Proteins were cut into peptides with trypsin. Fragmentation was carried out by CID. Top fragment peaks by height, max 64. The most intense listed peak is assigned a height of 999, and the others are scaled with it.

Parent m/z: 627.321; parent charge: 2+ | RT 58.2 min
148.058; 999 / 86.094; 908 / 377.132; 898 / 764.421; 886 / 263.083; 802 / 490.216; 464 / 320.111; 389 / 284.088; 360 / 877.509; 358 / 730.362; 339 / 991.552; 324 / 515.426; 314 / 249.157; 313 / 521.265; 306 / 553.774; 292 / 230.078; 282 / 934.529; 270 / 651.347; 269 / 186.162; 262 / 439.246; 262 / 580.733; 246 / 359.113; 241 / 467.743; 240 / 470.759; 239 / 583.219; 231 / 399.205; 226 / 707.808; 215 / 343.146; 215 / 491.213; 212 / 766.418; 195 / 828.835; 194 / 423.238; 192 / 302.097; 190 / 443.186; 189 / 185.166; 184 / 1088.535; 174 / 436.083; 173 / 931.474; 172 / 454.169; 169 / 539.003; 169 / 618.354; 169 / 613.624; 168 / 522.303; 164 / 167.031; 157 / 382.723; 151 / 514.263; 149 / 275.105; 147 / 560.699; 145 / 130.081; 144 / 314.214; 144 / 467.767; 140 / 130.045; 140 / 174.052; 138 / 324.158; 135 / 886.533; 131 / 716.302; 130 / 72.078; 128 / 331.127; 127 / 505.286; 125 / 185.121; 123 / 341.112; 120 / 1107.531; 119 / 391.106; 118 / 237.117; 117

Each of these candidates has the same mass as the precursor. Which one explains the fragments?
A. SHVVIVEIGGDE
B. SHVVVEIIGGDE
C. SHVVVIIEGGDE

Choice B, SHVVVEIIGGDE.

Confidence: 99%
Assigned peaks:
mz,ion
86.094,immonium L/I
148.058,y1
230.078,GGD internal
263.083,y2
302.097,y3-H2O
320.111,y3
359.113,y4-H2O
377.132,y4
382.723,b7 2+
423.238,b4
467.767,b9 2+
490.216,y5
522.303,b5
651.347,b6
764.421,b7
877.509,b8
934.529,b9
991.552,b10